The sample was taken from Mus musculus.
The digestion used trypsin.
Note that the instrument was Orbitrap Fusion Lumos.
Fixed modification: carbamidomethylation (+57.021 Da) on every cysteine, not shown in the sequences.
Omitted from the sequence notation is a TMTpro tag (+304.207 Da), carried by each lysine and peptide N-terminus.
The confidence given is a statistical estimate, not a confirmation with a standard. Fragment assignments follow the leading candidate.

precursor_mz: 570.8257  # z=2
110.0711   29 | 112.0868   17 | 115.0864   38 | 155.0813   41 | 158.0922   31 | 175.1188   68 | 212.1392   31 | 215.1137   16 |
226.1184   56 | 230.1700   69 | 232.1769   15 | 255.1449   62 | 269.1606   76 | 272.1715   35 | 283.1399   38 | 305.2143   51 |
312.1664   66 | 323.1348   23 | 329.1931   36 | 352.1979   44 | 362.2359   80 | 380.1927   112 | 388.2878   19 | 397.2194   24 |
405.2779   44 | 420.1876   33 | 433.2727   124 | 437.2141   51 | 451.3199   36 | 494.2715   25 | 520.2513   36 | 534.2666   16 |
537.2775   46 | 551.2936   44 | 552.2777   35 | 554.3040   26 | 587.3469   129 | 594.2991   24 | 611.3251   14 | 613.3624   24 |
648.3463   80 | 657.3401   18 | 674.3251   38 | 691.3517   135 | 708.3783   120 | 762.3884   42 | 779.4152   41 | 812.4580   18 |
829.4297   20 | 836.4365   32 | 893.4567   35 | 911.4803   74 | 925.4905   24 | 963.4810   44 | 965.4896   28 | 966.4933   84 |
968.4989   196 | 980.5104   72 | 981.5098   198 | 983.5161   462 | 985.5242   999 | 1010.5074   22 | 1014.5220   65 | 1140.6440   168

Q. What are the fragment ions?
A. [(175.1188, "y1 +R"), (272.1715, "y2 +P"), (329.1931, "y3 +G"), (554.3040, "y5 +PQ"), (611.3251, "y6 +G"), (708.3783, "y7 +P"), (779.4152, "y8 +A"), (362.2359, "b1 +G"), (433.2727, "b2 +A"), (587.3469, "b4 +PG"), (812.4580, "b6 +PQ"), (158.0922, "y1-NH3"), (255.1449, "y2-NH3"), (312.1664, "y3-NH3"), (537.2775, "y5-NH3"), (594.2991, "y6-NH3"), (691.3517, "y7-NH3"), (762.3884, "y8-NH3"), (405.2779, "a2"), (1140.6440, "prec"), (226.1184, "internal APG"), (283.1399, "internal GPQ"), (380.1927, "internal PGPQ"), (437.2141, "internal PGPQG"), (534.2666, "internal PGPQGP"), (112.0868, "imm R-NH3"), (305.2143, "cleaved tag")]

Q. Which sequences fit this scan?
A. GAPGPQGPR [secure]